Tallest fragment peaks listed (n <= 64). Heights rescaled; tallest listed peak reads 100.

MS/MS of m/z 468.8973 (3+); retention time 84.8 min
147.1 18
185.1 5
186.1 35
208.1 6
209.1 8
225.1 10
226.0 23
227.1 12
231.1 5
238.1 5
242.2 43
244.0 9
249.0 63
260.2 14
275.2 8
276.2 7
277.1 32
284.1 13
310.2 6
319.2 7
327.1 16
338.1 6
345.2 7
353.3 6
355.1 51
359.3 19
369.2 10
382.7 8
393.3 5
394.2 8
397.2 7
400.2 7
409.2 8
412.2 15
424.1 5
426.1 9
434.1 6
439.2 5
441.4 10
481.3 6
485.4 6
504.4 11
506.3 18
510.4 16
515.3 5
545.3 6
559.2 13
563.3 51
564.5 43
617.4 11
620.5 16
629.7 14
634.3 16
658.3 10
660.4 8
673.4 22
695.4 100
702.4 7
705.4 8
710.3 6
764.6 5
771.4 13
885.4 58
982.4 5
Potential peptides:
* FEDKPDYSYLK (confidence 0.99)
Modifications: none; Mass error: +6.5 ppm; Cleavages seen: 8 of 10; Precursor neutral mass: 1403.670 Da; Order not shown by the fragments: F1-E2, D3-K4
Peak labels:
147.1 y1+
242.2 y2-H2O+
249.0 a2+
260.2 y2+
277.1 b2+
439.2 b7-H2O++
510.4 y4+
617.4 b5+
629.7 b10++ or y10++
673.4 y5+
885.4 y7+
982.4 b8+

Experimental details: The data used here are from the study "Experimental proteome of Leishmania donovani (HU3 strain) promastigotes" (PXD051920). Sample from Leishmania donovani. Recorded for this sample: strain: HU3; material: promastigote cells; time: mid-logarithmic growth phase; medium: RPMI with 10% fetal bovine serum and hemin. Proteolysis: trypsin. For these measurements the instrument was LTQ Orbitrap Velos. MS2 resolution: low (0.5 m/z tolerance).